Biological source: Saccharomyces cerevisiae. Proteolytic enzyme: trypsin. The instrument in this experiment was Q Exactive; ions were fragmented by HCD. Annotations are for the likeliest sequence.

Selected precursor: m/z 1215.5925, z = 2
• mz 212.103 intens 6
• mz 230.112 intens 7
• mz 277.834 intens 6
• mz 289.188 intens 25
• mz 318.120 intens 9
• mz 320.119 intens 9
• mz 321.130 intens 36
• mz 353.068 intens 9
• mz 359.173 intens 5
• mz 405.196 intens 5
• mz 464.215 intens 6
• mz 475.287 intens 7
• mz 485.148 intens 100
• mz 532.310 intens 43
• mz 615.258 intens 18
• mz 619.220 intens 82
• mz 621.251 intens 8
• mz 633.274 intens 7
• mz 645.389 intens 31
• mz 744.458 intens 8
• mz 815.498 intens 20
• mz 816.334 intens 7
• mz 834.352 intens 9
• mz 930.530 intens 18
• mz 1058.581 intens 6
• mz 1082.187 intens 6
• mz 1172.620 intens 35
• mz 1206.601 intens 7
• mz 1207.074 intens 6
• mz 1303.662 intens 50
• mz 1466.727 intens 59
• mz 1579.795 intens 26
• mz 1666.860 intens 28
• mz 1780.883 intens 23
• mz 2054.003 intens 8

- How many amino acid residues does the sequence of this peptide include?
  22 residues in total.

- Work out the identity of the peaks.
  y3	289.188
y5	475.287
y6	532.310
y7	645.389
y8	744.458
y9	815.498
y10	930.530
y11	1058.581
y12	1172.620
y13	1303.662
y14	1466.727
y15	1579.795
y16	1666.860
y17	1780.883
y19	2054.003
b2	230.112
b4	464.215
b2-H2O	212.103
b3-H2O	359.173
b5-NH3	633.274
b7-NH3	834.352
precursor-H2O 2+	1206.601
precursor-NH3 2+	1207.074

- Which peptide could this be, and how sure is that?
  QTFSWNSLYMNQDAVLGSVAAK, firm

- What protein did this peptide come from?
  Multiple RNA-binding domain-containing protein 1 (MRD1, Q06106), residues 454 to 475.

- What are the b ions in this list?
  b2 and b4.

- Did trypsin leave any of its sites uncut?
  None were missed.